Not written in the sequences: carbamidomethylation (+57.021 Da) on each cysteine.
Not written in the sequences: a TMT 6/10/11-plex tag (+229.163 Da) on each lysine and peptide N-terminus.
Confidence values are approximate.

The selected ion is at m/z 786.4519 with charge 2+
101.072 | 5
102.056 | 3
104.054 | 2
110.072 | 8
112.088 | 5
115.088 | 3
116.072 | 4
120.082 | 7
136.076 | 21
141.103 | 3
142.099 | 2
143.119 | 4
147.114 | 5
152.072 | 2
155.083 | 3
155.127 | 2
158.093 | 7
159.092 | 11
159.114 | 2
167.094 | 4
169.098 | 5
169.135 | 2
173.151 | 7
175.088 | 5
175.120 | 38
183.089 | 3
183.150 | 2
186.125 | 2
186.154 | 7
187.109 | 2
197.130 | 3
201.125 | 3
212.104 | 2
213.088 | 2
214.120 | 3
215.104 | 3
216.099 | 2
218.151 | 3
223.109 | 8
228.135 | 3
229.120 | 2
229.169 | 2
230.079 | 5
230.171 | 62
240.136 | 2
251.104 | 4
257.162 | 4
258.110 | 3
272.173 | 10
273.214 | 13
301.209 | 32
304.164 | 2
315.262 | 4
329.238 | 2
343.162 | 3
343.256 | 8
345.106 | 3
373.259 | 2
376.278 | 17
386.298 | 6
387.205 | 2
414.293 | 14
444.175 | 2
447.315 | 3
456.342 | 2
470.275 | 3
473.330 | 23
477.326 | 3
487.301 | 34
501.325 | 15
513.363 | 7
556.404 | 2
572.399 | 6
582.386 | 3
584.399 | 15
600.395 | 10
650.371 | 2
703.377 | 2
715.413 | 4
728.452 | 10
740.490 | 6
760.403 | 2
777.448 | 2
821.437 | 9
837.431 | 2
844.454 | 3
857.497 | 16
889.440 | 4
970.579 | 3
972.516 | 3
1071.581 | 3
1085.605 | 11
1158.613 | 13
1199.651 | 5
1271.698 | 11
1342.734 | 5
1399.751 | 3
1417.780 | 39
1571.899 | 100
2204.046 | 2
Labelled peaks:
101.072: imm. Q
102.056: imm. E
112.088: imm. R-NH3
158.093: y1-NH3
175.120: y1
230.171: tag ion
257.162: y2-NH3
273.214: a1
301.209: b1
343.162: internal IDN
373.259: y3
386.298: a2
414.293: b2
470.275: y4-NH3
473.330: a3
487.301: y4
501.325: b3
572.399: a4
582.386: b4-H2O
600.395: b4
715.413: y6
728.452: b5
777.448: prec-H2O++
844.454: y7
857.497: b6
970.579: b7
972.516: y8
1071.581: y9
1085.605: b8
1158.613: y10
1199.651: b9
1271.698: y11
1571.899: prec
ID: AISVQEIDNVVR (confidence 0.99)
Mods: only the fixed ones
Precursor error: +0.7 ppm
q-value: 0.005
From protein: Periplasmic chaperone PpiD (H16_A1499, Q0KBJ0)
Measured neutral mass: 1570.889 Da

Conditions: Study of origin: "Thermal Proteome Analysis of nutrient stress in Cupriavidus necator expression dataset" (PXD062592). Source species: Cupriavidus necator H16. Sample details: strain: H16; material: cells. enzyme=trypsin. Spectra were acquired on Q Exactive. Note that fragments of known charge are reported as if singly charged.